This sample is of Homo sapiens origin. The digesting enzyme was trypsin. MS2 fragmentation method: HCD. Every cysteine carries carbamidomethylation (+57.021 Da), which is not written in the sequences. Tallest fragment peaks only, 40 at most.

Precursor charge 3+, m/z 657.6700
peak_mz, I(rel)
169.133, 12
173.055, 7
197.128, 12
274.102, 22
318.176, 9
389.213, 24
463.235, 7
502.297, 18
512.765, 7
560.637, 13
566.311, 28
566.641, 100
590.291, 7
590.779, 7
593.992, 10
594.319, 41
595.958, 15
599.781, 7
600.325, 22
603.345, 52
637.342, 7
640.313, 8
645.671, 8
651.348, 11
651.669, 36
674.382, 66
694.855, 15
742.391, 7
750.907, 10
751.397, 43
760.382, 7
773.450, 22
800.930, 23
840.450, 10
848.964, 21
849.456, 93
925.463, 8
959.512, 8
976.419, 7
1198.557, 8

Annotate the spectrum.
318.176 [y3 +NGK], 389.213 [y4 +A], 502.297 [y5 +I], 603.345 [y6 +T], 674.382 [y7 +A], 773.450 [y8 +V], 959.512 [y10 +GE], 637.342 [y13^2+ +KGQ[Deamidated]], 694.855 [y14^2+ +D], 751.397 [y15^2+ +L], 800.930 [y16^2+ +V], 849.456 [y17^2+ +P], 566.641 [y17^3+], 600.325 [y18^3+ +T], 173.055 [b2 +GD], 274.102 [b3 +T], 1198.557 [b12], 599.781 [b12^2+], 742.391 [y15-H2O^2+], 840.450 [y17-H2O^2+], 590.779 [b12-H2O^2+], 640.313 [b13-H2O^2+], 651.669 [prec-H2O^3+], 169.133 [int(PV-CO)], 197.128 [int(PV)]

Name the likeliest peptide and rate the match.
- GDTPVLDKGQ[Deamidated]GEVATIANGK [firm]